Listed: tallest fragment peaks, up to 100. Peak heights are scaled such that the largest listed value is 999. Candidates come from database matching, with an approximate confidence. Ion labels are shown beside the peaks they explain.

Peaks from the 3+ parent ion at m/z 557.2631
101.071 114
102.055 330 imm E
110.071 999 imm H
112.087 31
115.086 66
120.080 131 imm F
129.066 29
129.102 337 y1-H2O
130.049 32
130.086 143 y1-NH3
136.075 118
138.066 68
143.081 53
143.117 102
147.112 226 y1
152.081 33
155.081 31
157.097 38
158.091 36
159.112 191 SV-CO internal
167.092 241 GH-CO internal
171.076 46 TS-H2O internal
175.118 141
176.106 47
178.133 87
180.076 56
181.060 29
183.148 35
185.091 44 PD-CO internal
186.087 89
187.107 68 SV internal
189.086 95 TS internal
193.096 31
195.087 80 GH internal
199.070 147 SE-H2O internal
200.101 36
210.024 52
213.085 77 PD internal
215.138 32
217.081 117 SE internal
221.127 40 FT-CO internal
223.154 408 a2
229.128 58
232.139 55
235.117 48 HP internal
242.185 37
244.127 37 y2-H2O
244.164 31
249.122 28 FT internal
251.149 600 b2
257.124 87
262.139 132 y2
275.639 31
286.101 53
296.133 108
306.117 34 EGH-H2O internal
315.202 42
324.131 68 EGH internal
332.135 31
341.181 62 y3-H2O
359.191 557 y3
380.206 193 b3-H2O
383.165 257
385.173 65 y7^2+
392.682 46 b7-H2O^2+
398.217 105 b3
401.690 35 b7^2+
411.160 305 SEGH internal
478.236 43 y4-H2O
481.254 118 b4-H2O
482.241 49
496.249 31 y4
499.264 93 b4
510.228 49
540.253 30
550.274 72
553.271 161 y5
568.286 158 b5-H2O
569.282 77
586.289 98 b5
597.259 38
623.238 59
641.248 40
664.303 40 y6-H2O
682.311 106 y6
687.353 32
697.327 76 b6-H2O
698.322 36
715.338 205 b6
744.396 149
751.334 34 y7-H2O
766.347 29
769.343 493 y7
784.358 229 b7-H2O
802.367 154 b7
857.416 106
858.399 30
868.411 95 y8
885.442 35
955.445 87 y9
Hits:
  HLFTSESVSEGHPDK [99%]
Modifications: none
Theoretical neutral mass: 1668.7744 Da
Matched intensity: 73%
Bond coverage: 13 of 14
Neutral mass: 1668.767 Da
Order not shown by the fragments: H1-L2

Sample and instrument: Proteins were digested with trypsin. The instrument was Q Exactive HF, and the fragmentation method was HCD.